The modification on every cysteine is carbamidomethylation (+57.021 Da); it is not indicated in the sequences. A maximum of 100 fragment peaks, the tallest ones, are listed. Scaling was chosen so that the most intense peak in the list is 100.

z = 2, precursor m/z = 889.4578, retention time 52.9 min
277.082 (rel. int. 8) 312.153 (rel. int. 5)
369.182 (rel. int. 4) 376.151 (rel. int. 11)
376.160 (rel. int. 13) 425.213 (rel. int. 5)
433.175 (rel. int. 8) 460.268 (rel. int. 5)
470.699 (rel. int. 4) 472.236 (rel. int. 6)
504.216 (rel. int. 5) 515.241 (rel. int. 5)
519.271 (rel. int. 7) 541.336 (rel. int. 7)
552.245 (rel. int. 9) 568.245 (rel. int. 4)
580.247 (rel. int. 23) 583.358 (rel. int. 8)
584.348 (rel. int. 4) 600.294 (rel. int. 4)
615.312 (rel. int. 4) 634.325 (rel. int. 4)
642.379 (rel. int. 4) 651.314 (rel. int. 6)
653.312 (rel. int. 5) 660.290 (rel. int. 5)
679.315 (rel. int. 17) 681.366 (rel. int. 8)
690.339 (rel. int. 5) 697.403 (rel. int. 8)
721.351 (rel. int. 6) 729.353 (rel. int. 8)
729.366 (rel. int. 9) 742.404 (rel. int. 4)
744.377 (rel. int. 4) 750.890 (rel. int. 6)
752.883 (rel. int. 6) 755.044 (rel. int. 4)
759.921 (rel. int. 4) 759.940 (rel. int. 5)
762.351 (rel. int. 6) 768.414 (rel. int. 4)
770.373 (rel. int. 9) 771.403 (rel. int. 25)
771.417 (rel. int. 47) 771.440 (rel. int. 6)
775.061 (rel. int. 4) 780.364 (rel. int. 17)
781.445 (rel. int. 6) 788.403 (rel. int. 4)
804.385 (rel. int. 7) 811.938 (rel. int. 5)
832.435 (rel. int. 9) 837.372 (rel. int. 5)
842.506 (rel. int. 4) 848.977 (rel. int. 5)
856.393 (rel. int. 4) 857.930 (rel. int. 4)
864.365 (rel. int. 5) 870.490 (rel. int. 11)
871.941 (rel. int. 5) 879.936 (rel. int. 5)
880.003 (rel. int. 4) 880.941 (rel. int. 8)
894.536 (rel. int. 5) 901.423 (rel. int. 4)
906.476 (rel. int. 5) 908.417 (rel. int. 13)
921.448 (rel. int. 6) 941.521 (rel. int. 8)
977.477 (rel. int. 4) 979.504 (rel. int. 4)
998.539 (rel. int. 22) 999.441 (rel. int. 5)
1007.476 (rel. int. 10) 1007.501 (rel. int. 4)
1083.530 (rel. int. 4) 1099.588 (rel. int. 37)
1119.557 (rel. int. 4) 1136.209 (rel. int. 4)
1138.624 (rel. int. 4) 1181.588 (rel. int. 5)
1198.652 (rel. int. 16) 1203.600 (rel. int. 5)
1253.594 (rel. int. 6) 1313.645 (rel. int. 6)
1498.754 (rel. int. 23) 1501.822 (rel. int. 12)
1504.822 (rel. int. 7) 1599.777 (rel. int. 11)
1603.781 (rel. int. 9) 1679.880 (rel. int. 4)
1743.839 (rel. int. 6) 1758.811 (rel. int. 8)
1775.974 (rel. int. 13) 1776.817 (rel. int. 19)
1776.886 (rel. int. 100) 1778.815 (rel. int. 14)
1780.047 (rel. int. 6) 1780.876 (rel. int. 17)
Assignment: M(+15.99)EVGFVTGAVPVDWVR (prob. 99%)
Modified residues: oxidation on M1
Molecular formula: C81H124N20O23S
Theoretical neutral mass: 1776.8869 Da
Backbone bonds with an ion: 12 of 15
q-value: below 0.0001
Order taken from the database: M1-E2, P11-V12, W14-V15
What each peak is:
| m/z | ion |
|---|---|
| 771.417 | y6 |
| 1099.588 | y10 |
| 580.247 | b5 |
| 998.539 | y9 |
| 679.315 | b6 |
| 780.364 | b7 |
| 1198.652 | y11 |
| 908.417 | b9 |
| 1501.822 | y14 |
| 870.490 | y7 |
| 376.151 | b3 |
| 1007.476 | b10 |
| 1603.781 | b15 |
| 552.245 | a5 |
| 277.082 | b2 |
| 433.175 | b4 |
| 941.521 | y8 |
| 880.941 | precursor-NH3 2+ |
| 651.314 | a6 |
| 762.351 | b7-H2O |
| 837.372 | b8 |
| 460.268 | y3 |
| 1203.600 | b12 |
| 312.153 | b3-CH4SO |
| 615.312 | b6-CH4SO |
| 742.404 | y14-H2O 2+ |

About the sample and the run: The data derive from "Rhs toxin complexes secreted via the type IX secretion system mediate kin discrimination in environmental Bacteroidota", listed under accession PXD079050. The sample originates from Chryseobacterium nematophagum. Conditions of this sample: material: culture supernatant (secreted proteins); time: overnight culture; extract: TCA precipitation. The proteins underwent trypsin digestion. The peptides were measured on timsTOF HT.